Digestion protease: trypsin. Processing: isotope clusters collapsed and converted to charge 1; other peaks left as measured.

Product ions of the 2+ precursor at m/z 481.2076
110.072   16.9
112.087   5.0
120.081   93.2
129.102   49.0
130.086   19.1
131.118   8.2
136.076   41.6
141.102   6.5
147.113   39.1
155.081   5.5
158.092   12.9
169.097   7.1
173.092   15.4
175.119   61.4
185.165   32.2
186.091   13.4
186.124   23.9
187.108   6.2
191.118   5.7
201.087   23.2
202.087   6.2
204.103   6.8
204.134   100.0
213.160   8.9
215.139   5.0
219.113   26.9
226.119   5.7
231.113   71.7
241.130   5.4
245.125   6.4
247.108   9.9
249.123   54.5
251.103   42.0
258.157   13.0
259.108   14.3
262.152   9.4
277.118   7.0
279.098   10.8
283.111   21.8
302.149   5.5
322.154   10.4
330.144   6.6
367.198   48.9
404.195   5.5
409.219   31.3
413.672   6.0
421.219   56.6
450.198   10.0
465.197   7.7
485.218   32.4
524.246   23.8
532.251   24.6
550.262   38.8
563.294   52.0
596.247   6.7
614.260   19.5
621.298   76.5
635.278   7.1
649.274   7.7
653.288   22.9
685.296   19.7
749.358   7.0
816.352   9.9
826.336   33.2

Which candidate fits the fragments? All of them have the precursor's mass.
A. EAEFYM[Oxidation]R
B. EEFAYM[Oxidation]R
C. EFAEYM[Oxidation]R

Answer C: EFAEYM[Oxidation]R. The b and y ions that match come to 4 for A, 3 for B and 6 for C.

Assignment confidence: firm
What each peak is: 175.119 is y1 | 322.154 is y2 | 485.218 is y3 | 614.260 is y4 | 685.296 is y5 | 277.118 is b2 | 158.092 is y1-NH3 | 258.157 is y2-CH4SO | 421.219 is y3-CH4SO | 550.262 is y4-CH4SO | 596.247 is y4-H2O | 621.298 is y5-CH4SO | 259.108 is b2-H2O | 330.144 is b3-H2O | 249.123 is a2 | 112.087 is immonium R-NH3 | 120.081 is immonium F | 136.076 is immonium Y